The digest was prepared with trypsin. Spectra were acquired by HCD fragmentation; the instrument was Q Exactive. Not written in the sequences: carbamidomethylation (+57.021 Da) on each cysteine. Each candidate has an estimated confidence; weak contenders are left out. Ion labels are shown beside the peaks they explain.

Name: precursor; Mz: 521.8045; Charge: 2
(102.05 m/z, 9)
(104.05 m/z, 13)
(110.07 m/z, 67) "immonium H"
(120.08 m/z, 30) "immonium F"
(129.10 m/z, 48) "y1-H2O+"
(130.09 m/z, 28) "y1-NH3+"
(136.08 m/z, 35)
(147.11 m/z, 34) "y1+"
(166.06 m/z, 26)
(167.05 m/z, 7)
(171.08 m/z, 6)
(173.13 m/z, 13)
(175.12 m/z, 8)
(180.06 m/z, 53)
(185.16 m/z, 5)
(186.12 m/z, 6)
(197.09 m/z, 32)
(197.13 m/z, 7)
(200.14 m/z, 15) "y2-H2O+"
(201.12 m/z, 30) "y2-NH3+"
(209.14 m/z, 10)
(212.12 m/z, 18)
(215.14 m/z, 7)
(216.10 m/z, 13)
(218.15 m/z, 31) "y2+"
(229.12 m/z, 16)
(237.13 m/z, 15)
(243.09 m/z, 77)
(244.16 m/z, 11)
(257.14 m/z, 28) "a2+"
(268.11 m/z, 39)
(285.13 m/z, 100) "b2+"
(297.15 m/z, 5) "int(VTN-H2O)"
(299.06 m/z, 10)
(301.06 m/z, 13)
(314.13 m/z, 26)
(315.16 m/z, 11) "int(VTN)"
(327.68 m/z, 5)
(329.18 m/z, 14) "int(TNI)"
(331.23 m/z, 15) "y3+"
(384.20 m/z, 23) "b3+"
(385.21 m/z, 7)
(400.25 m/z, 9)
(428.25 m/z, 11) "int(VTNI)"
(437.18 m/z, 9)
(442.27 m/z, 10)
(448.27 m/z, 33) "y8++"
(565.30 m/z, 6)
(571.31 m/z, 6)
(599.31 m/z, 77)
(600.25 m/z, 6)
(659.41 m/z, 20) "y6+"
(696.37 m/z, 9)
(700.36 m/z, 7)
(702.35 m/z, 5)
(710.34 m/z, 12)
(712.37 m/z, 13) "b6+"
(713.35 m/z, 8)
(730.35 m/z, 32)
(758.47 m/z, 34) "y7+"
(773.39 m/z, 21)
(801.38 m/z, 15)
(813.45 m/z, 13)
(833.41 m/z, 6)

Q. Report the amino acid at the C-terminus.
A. K, that is, lysine.

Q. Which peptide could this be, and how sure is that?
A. FHVTNILAK
Chance of being right: 0.99
Could also be: n/a

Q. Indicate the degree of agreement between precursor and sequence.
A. Since the calculated m/z is 521.8058, the error works out to -2.6 ppm.

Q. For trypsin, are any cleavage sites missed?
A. There are none.

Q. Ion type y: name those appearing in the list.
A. y1, y2, y3, y6, y7 and y8.